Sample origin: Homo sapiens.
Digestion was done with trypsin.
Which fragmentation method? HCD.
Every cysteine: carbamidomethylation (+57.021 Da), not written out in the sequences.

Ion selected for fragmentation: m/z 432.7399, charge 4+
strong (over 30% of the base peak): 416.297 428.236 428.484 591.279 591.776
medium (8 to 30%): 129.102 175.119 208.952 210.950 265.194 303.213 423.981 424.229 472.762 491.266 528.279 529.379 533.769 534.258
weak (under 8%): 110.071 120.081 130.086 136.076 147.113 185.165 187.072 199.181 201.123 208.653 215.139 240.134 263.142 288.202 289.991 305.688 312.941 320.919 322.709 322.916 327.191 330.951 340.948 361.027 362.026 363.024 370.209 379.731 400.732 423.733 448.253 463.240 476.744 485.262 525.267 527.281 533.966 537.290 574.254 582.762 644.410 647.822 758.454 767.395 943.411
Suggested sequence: QKERLEGENDLLKR
Confidence: 99%
Mods: none; Intensity explained: 69%; Cleavages seen: 11 of 13; Source protein: Calcium-binding and coiled-coil domain-containing protein 2 (CALCOCO2, Q13137); Position in protein: 327-340; Precursor neutral mass: 1726.930 Da
Peak assignments: b2-H2O²⁺ = 120.081; y1 = 175.119; int(EG) = 187.072; y3²⁺ = 208.653; b2-NH3 = 240.134; b4-NH3²⁺ = 263.142; y4²⁺ = 265.194; y2 = 303.213; y5²⁺ = 322.709; y6²⁺ = 379.731; y3 = 416.297; parent-H2O⁴⁺ = 428.236; parent-NH3⁴⁺ = 428.484; y11³⁺ = 448.253; y8²⁺ = 472.762; b8-H2O²⁺ = 476.744; y12³⁺ = 491.266; y9-H2O²⁺ = 528.279; y4 = 529.379; b9-H2O²⁺ = 533.769; y13³⁺ = 533.966; b9-NH3²⁺ = 534.258; y9²⁺ = 537.290; b10-H2O²⁺ = 591.279; b10-NH3²⁺ = 591.776; y5 = 644.410; b11-H2O²⁺ = 647.822; y6 = 758.454